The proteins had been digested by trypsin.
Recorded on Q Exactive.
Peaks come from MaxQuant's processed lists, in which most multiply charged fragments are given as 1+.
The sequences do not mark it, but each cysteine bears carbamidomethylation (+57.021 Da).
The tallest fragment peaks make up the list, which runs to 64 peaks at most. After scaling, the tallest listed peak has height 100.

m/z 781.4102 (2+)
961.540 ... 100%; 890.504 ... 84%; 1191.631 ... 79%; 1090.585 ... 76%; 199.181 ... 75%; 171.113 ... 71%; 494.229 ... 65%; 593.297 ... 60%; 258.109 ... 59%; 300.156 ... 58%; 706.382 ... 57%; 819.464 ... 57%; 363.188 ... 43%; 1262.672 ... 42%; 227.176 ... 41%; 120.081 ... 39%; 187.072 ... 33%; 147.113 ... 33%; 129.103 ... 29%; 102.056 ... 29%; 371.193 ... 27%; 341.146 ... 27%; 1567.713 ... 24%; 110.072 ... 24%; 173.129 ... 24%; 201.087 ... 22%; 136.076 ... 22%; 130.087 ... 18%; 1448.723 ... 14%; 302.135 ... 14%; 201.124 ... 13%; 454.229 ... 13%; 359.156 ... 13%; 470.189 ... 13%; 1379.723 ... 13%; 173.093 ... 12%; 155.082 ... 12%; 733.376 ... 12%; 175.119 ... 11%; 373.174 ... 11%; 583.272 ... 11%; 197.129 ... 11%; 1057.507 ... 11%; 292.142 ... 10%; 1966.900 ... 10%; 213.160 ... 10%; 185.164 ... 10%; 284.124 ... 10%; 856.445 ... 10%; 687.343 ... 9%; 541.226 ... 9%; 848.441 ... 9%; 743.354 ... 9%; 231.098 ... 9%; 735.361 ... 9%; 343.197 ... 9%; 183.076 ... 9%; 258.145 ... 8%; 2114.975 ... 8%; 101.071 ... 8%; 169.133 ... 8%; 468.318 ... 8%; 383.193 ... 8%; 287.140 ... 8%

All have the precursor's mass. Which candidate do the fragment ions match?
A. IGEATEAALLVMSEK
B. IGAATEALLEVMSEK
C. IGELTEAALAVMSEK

Best fit: A

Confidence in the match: secure
Peak assignments: y1 +K at 147.113 | y3 +SE at 363.188 | y4 +M at 494.229 | y5 +V at 593.297 | y6 +L at 706.382 | y7 +L at 819.464 | y8 +A at 890.504 | y9 +A at 961.540 | y10 +E at 1090.585 | y11 +T at 1191.631 | y12 +A at 1262.672 | y14 +GE at 1448.723 | b2 +IG at 171.113 | b3 +E at 300.156 | b4 +A at 371.193 | b8 at 743.354 | b9 +L at 856.445 | y1-H2O at 129.103 | y1-NH3 at 130.087 | y2-H2O at 258.145 | b5-H2O at 454.229 | b6-H2O at 583.272 | a4 at 343.197 | internal AT-H2O at 155.082 | internal AT at 173.093 | internal EA-H2O at 183.076 | internal LV-CO at 185.164 | internal GE at 187.072 | internal LL-CO at 199.181 | internal EA at 201.087 | internal LV at 213.160 | internal LL at 227.176 | internal TE at 231.098 | internal GEA at 258.109 | internal EAT-H2O at 284.124 | internal EAT at 302.135 | internal GEAT at 359.156 | internal ATEA at 373.174 | imm(E) at 102.056